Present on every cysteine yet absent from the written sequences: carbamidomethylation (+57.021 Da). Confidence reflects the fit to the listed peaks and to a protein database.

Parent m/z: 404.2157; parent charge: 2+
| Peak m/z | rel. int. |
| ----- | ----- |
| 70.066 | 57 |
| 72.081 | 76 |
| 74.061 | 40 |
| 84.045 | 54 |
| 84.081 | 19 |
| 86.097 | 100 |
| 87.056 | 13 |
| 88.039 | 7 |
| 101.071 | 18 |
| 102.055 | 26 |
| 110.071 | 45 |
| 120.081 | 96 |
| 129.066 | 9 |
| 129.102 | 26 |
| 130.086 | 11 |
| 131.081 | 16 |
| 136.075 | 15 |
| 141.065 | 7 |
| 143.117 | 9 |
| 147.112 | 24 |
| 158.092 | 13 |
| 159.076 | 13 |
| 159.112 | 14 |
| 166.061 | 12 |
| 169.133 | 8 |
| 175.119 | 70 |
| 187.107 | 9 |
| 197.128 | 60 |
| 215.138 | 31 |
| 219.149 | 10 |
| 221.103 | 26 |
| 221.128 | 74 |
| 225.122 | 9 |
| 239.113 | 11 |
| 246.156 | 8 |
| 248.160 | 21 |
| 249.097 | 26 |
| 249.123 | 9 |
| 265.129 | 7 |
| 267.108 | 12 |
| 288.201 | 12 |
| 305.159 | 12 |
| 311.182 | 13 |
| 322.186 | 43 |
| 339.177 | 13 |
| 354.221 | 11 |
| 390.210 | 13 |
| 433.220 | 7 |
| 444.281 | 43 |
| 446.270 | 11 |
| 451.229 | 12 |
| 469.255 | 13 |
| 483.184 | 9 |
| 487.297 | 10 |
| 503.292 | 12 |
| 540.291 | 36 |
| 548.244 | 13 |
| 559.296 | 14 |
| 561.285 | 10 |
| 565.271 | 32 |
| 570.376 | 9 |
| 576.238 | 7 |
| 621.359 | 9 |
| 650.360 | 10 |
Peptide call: TFDPVTK
P(correct): 40%
Neutral mass: 806.417 Da
Interpreted peaks: 70.066 [imm(P)], 72.081 [imm(V)], 74.061 [a1], 84.081 [imm(K-17)], 88.039 [imm(D)], 120.081 [imm(F)], 129.102 [y1-18], 130.086 [y1-17], 147.112 [y1], 221.128 [a2], 248.160 [y2], 249.123 [b2], 444.281 [y4]

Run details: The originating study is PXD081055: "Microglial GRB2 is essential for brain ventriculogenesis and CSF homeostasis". Sample source (organism): Mus musculus. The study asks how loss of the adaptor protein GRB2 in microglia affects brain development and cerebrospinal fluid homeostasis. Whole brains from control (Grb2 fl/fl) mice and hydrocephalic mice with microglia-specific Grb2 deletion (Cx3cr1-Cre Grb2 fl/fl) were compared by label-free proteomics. Sample details: material: whole brain; genotype: wild type (Grb2 fl/fl control). Cleavage enzyme: trypsin. Instrument = Q Exactive Plus; fragmentation = HCD.